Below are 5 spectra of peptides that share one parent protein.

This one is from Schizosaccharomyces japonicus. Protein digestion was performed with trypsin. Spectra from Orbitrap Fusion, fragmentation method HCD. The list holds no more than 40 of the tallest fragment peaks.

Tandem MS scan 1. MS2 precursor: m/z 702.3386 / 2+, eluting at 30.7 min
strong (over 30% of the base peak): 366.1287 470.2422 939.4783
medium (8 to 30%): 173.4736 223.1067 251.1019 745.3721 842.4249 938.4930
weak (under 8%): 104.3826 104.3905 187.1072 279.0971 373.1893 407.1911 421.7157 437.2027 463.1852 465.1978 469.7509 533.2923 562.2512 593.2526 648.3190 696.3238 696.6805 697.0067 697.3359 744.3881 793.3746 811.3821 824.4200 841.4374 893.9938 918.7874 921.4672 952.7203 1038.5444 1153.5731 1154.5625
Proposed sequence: SYDVPPPN(+0.98)GESLK
Assignment confidence: 99%
Fragment annotation: 223.1067 -> a2, 251.1019 -> b2, 279.0971 -> internal YD, 366.1287 -> b3, 373.1893 -> y7^2+, 407.1911 -> internal PPPN(+0.98), 421.7157 -> y8^2+, 437.2027 -> a4, 465.1978 -> b4, 470.2422 -> y9^2+, 533.2923 -> y5, 562.2512 -> b5, 593.2526 -> internal PPPN(+0.98)GE, 648.3190 -> y6, 745.3721 -> y7, 824.4200 -> y8-H2O, 842.4249 -> y8, 921.4672 -> y9-H2O, 939.4783 -> y9, 1038.5444 -> y10, 1153.5731 -> y11

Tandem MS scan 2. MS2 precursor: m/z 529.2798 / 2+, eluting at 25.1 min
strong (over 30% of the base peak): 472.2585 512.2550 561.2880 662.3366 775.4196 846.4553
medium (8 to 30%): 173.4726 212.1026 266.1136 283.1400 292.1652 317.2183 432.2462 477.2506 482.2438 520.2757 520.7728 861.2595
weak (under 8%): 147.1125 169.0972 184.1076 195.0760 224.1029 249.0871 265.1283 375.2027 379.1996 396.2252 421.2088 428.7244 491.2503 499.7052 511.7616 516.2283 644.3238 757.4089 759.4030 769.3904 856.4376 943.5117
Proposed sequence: NPALTEN(+0.98)GIK
Assignment confidence: 99%
Fragment annotation: 147.1125 -> y1, 169.0972 -> internal PA, 184.1076 -> a2, 195.0760 -> b2-NH3, 212.1026 -> b2, 265.1283 -> b3-H2O, 266.1136 -> b3-NH3, 283.1400 -> b3, 317.2183 -> y3, 379.1996 -> b4-NH3, 396.2252 -> b4, 432.2462 -> y4, 472.2585 -> y9^2+, 520.2757 -> prec-H2O^2+, 520.7728 -> prec-NH3^2+, 561.2880 -> y5, 644.3238 -> y6-H2O, 662.3366 -> y6, 757.4089 -> y7-H2O, 775.4196 -> y7, 846.4553 -> y8, 943.5117 -> y9

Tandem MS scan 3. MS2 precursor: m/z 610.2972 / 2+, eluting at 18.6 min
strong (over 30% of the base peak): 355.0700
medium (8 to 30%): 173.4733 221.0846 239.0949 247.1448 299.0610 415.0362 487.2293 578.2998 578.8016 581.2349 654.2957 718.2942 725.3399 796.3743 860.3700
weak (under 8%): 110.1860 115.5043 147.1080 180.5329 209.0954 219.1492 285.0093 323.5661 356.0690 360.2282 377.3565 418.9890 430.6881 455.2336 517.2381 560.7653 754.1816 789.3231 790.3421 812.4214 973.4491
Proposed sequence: VFIAAHGN(+0.98)SM(+15.99)R
Assignment confidence: 90%
Fragment annotation: 219.1492 -> a2, 247.1448 -> b2, 360.2282 -> b3, 430.6881 -> y8^2+, 455.2336 -> y9-CH4SO^2+, 487.2293 -> y9^2+, 517.2381 -> y5-CH4SO, 560.7653 -> y10^2+, 578.2998 -> prec-CH4SO^2+, 578.8016 -> prec-CH4SO^2+ isotope, 581.2349 -> y5, 654.2957 -> y6-CH4SO, 718.2942 -> y6, 789.3231 -> y7, 796.3743 -> y8-CH4SO, 860.3700 -> y8, 973.4491 -> y9

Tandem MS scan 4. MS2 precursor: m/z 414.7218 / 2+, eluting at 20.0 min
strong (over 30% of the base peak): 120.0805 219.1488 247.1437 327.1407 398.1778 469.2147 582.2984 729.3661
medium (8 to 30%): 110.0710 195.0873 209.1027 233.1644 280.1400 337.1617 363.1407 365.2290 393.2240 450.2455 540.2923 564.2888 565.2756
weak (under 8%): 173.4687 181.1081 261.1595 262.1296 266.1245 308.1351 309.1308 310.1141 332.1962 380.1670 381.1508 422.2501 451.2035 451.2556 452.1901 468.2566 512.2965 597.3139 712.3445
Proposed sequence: VFIAAHGN
Assignment confidence: 99%
Fragment annotation: 110.0710 -> Imm-H, 120.0805 -> Imm-F, 181.1081 -> internal AH-CO, 195.0873 -> internal HG, 209.1027 -> internal AH, 219.1488 -> a2, 233.1644 -> internal FI-CO, 247.1437 -> b2, 261.1595 -> internal FI, 266.1245 -> internal AHG, 280.1400 -> internal AAH, 309.1308 -> y3-H2O, 310.1141 -> y3-NH3, 327.1407 -> y3, 332.1962 -> internal FIA, 337.1617 -> internal AAHG, 380.1670 -> y4-H2O, 381.1508 -> y4-NH3, 393.2240 -> internal IAAH, 398.1778 -> y4, 452.1901 -> y5-NH3, 469.2147 -> y5, 565.2756 -> y6-NH3, 582.2984 -> y6, 712.3445 -> y7-NH3, 729.3661 -> y7

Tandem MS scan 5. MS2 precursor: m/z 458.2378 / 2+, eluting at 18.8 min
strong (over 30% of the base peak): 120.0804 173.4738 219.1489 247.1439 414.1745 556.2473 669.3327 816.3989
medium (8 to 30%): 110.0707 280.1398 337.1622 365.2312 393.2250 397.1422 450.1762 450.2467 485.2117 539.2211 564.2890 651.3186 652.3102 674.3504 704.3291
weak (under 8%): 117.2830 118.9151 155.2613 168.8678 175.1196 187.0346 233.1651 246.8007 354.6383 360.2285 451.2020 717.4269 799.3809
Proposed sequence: VFIAAHGNS
Assignment confidence: 99%
Fragment annotation: 110.0707 -> Imm-H, 120.0804 -> Imm-F, 219.1489 -> a2, 247.1439 -> b2, 280.1398 -> internal AAH, 337.1622 -> internal AAHG, 360.2285 -> b3, 393.2250 -> internal IAAH, 397.1422 -> y4-NH3, 414.1745 -> y4, 485.2117 -> y5, 539.2211 -> y6-NH3, 556.2473 -> y6, 651.3186 -> y7-H2O, 652.3102 -> y7-NH3, 669.3327 -> y7, 799.3809 -> y8-NH3, 816.3989 -> y8

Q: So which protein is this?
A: Phosphoglycerate mutase (gpm1, B6JZG9).

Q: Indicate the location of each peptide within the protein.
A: NPALTENGIK (34-43), SYDVPPPNGESLK (125-137), VFIAAHGN (161-168), VFIAAHGNS (161-169), VFIAAHGNSMR (161-171).

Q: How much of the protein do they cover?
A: A total of 34 of 214 residues (16%).